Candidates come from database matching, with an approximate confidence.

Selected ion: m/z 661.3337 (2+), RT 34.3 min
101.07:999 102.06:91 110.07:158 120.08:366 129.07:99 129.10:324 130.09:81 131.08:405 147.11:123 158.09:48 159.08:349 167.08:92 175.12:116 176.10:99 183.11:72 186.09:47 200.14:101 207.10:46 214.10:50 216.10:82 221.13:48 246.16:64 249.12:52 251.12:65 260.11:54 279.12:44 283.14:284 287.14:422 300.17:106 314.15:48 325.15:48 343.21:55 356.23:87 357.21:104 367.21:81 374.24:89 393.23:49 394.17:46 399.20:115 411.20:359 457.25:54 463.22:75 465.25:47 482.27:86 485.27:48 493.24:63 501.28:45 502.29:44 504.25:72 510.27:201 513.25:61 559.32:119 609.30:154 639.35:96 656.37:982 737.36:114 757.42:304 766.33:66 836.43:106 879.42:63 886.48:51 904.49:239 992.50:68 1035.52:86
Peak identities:
* 147.11 = y1+ +K
* 374.24 = y3+ +QV
* 502.29 = y4+ +Q
* 559.32 = y5+ +G
* 656.37 = y6+ +P
* 757.42 = y7+ +T
* 904.49 = y8+ +F
* 1035.52 = y9+ +M
* 159.08 = b2+ +SA
* 287.14 = b3+ +Q
* 129.10 = y1-H2O+
* 130.09 = y1-NH3+
* 356.23 = y3-H2O+
* 357.21 = y3-NH3+
* 485.27 = y4-NH3+
* 639.35 = y6-NH3+
* 886.48 = y8-H2O+
* 609.30 = y11-NH3++
* 131.08 = a2+
* 158.09 = int. GQ-CO
* 186.09 = int. GQ
* 221.13 = int. FT-CO
* 249.12 = int. FT
* 251.12 = int. MF-CO
* 260.11 = int. QM
* 279.12 = int. MF
* 283.14 = int. PGQ
* 314.15 = int. GQQ
* 411.20 = int. PGQQ
* 510.27 = int. PGQQV
* 120.08 = imm. F
Sequence: SAQMFTPGQQVK
Confidence: confident
Modifications: none | Monoisotopic mass: 1320.6496 Da | Mass error: +2.4 ppm | Bonds covered: 9 of 11 | From protein: Transcription termination/antitermination protein NusG (nusG, A0AA87TGF6) | Precursor neutral mass: 1320.653 Da | Residues the ladder does not order: S1-A2, Q10-V11

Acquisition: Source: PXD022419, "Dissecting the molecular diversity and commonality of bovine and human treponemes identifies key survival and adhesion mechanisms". Sample details: material: cell pellet. The protease here was trypsin. The peptides were measured on Q Exactive.